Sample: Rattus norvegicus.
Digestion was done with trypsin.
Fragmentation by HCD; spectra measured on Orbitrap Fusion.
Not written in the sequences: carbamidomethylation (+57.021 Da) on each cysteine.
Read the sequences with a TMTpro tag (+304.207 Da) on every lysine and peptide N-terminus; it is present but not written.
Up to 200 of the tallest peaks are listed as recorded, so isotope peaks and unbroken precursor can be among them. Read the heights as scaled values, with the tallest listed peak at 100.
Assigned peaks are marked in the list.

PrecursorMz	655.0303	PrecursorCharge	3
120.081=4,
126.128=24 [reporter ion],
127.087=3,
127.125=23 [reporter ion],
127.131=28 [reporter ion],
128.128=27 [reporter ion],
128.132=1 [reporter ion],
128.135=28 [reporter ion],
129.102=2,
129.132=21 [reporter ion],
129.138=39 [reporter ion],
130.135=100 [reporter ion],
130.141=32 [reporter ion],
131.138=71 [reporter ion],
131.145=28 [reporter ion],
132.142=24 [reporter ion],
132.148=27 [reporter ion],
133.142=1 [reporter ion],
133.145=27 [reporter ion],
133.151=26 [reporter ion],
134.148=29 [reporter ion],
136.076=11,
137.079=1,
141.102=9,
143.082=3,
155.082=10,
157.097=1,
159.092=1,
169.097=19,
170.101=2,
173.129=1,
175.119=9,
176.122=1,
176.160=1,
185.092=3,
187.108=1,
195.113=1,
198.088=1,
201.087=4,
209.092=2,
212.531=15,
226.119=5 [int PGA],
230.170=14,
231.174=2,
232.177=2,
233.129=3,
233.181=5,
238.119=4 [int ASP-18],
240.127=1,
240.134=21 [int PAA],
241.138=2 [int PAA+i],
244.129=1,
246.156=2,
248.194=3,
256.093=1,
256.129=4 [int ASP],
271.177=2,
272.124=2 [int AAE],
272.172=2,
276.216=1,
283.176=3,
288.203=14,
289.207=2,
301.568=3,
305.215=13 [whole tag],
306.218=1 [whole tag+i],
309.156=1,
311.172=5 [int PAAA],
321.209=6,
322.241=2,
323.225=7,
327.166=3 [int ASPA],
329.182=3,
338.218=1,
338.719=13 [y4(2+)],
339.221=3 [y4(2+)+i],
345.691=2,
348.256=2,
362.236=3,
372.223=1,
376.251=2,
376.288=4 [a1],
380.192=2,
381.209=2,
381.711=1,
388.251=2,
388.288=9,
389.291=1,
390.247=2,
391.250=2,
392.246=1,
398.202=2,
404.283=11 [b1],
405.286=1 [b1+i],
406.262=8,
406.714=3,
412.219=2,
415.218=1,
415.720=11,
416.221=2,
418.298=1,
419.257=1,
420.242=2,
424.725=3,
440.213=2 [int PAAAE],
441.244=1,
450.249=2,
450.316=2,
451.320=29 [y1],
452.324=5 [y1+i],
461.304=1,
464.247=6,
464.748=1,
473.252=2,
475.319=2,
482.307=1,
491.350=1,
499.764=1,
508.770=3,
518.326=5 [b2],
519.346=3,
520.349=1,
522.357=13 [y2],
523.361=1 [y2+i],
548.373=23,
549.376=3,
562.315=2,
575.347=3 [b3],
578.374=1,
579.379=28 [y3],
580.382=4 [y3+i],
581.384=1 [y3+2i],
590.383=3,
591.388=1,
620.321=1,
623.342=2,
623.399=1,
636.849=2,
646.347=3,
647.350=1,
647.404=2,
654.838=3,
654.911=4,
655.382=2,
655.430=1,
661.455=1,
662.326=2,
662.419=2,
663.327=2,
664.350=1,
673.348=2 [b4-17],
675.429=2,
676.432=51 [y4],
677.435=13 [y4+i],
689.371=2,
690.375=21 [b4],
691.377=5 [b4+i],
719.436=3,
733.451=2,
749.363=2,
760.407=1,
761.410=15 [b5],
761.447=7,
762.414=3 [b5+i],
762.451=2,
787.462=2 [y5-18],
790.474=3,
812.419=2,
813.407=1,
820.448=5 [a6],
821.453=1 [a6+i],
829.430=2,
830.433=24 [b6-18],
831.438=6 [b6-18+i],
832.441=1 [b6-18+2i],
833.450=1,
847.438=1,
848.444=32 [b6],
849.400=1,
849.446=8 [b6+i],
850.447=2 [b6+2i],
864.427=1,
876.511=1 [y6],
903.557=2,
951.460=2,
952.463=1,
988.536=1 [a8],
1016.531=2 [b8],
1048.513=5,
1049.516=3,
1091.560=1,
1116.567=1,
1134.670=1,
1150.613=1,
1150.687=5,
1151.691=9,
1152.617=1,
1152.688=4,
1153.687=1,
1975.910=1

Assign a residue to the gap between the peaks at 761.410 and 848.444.
Difference 87.034, in line with serine (S) (residue mass 87.032).

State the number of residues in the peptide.
15 residues.

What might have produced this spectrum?
VNGDASPAAAEPGAK
Estimated confidence: high, 99%

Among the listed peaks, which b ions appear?
b1, b2, b3, b4, b5, b6 and b8.